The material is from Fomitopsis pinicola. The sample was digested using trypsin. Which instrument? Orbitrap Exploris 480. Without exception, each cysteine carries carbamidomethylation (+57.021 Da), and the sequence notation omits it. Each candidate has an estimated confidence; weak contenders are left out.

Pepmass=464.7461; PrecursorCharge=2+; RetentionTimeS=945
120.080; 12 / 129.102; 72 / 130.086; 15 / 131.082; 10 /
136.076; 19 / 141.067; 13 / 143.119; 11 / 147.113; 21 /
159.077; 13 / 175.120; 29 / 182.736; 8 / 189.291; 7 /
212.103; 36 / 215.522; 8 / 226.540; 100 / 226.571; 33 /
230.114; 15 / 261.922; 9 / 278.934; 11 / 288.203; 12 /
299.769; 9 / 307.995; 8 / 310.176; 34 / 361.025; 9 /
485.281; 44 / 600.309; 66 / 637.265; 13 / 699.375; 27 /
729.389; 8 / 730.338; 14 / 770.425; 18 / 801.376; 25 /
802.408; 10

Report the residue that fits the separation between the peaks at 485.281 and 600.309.
The separation is 115.028, consistent with aspartate (D) at residue mass 115.027.

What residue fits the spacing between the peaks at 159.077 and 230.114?
Subtraction gives 71.037, which matches the residue mass of alanine (A) (71.037).

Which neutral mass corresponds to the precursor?
927.478 Da, the result of (m/z minus 1.00728) times 2.

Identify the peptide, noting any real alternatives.
ASAVDGGPVR, 0.99

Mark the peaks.
131.082,a(2)+
141.067,b(2)-H2O+
159.077,b(2)+
175.120,y(1)+
212.103,b(3)-H2O+
230.114,b(3)+
485.281,y(5)+
600.309,y(6)+
699.375,y(7)+
770.425,y(8)+

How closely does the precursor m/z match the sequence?
Taking 464.7460 as the calculated m/z, the error equals +0.3 ppm.

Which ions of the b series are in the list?
b2 and b3.

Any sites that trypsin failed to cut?
None present.